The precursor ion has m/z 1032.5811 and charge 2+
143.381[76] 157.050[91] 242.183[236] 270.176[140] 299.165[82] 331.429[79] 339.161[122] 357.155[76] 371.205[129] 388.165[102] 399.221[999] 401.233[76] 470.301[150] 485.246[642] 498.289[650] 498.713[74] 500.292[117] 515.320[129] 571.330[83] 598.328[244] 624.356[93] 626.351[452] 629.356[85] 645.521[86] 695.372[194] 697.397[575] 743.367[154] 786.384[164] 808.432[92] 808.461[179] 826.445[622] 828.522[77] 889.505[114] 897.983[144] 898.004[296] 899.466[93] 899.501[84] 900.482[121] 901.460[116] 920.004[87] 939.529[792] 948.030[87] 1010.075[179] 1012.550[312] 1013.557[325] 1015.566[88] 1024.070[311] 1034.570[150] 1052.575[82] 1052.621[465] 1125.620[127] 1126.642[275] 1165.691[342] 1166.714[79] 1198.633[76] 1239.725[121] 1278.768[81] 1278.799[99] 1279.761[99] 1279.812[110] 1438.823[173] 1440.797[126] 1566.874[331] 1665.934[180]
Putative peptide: (+57.02)-LVEVQC(+57.02)LLLLEVLGGSHK (75%)
Precursor neutral mass: 2063.148 Da
Ion assignments:
m/z 371.205: y3
m/z 485.246: y5
m/z 598.328: y6
m/z 697.397: y7
m/z 826.445: y8
m/z 939.529: y9
m/z 1052.621: y10
m/z 1165.691: y11
m/z 1278.768: y12
m/z 1438.823: y13
m/z 1566.874: y14
m/z 1665.934: y15
m/z 897.983: y16(2+)
m/z 399.221: b3
m/z 498.289: b4
m/z 626.351: b5
m/z 786.384: b6
m/z 899.466: b7
m/z 1012.550: b8
m/z 1125.620: b9
m/z 808.432: y8-H2O
m/z 242.183: a2
m/z 470.301: a4
m/z 1024.070: precursor-NH3(2+)
m/z 388.165: VQC(+57.02) internal
m/z 500.292: C(+57.02)LLL internal
m/z 1013.557: b8 M+1
m/z 1279.761: y12 M+1

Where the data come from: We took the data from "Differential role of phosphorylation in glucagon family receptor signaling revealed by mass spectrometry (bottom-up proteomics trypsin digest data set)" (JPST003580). Organism of origin: Homo sapiens. Conditions of this sample: strain: FreeStyle 293-F; material: cells; treatment: biotinylated GCGR agonist; dose: 1 µM; time: 10 min. The sample was digested using trypsin.